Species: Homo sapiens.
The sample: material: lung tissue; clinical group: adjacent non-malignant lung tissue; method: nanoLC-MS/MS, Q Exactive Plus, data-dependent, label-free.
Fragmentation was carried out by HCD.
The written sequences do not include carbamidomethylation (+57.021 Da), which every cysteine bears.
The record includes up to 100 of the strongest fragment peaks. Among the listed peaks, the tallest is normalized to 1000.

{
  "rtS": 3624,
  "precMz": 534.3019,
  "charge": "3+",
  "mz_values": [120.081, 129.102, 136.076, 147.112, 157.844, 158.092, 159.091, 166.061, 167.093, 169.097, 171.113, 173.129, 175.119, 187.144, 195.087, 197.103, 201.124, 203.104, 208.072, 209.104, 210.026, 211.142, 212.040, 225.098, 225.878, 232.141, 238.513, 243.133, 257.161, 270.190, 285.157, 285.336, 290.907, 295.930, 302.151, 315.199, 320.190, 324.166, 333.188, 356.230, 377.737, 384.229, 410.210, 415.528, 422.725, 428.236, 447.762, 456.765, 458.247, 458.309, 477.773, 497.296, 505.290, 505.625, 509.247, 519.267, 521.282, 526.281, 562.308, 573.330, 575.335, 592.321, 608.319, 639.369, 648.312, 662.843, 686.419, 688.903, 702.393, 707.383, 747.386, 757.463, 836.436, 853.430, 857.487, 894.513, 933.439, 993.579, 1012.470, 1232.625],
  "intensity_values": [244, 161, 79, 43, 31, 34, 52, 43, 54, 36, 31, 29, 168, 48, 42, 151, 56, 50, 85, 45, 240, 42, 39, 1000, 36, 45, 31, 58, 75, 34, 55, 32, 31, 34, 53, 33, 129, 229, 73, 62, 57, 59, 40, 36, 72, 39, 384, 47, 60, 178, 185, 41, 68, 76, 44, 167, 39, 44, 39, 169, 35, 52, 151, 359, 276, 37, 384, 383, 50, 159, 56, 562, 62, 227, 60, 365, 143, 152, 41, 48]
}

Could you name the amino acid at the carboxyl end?
Arginine, i.e. R.

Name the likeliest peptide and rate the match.
SHVGAGVVHAIN[+0.9840]AIVR [confident]

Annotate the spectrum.
y1-NH3	158.092
y1	175.119
a2	197.103
int(HA)	209.104
b2	225.098
y2-NH3	257.161
int(VGAG)	285.157
b3	324.166
b9^2	422.725
y8^2	447.762
b10^2	458.247
y4	458.309
y9^2	497.296
y15^3	505.290
y15^3 isotope	505.625
b6	509.247
y5	573.330
y11^2	575.335
b7	608.319
y13^2	639.369
y6	686.419
y14^2	688.903
b8	707.383
y7	757.463
y8	894.513
y9	993.579